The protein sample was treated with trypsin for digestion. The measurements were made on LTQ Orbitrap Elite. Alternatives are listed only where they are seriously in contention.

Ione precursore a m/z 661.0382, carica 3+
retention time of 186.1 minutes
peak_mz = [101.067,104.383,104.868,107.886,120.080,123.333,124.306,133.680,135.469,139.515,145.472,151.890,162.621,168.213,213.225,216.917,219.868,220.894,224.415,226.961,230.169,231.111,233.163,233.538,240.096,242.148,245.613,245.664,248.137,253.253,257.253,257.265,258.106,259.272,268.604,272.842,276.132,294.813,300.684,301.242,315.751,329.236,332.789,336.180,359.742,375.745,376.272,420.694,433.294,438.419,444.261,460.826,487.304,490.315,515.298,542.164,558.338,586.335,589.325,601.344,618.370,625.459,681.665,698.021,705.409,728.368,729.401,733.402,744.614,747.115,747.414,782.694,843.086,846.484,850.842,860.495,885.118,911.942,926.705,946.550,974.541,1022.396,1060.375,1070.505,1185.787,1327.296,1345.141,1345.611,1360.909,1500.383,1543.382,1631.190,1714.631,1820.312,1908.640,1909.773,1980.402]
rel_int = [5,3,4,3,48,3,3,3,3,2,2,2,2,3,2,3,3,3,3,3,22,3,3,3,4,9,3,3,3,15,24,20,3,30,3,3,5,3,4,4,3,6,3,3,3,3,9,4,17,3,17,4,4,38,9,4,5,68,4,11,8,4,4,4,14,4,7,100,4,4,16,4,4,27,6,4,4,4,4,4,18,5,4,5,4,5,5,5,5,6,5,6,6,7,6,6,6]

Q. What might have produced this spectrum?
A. {"[TMT6plex]-VDAAFLQFIEQGGK[TMT6plex]": 0.99}

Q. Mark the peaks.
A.
| m/z | ion |
|---|---|
| 376.272 | y1 +K[TMT6plex] |
| 433.294 | y2 +G |
| 490.315 | y3 +G |
| 618.370 | y4 +Q |
| 747.414 | y5 +E |
| 860.495 | y6 +I |
| 329.236 | b1 +[TMT6plex]-V |
| 444.261 | b2 +D |
| 515.298 | b3 +A |
| 586.335 | b4 +A |
| 733.402 | b5 +F |
| 846.484 | b6 +L |
| 974.541 | b7 +Q |
| 601.344 | y4-NH3 |
| 729.401 | y5-H2O |
| 301.242 | a1 |
| 487.304 | a3 |
| 558.338 | a4 |
| 705.409 | a5 |
| 946.550 | a7 |
| 240.096 | int. EQ-H2O |
| 242.148 | int. LQ |
| 248.137 | int. QF-CO |
| 258.106 | int. EQ |
| 276.132 | int. QF |
| 120.080 | Imm-F |
| 230.169 | cleaved tag |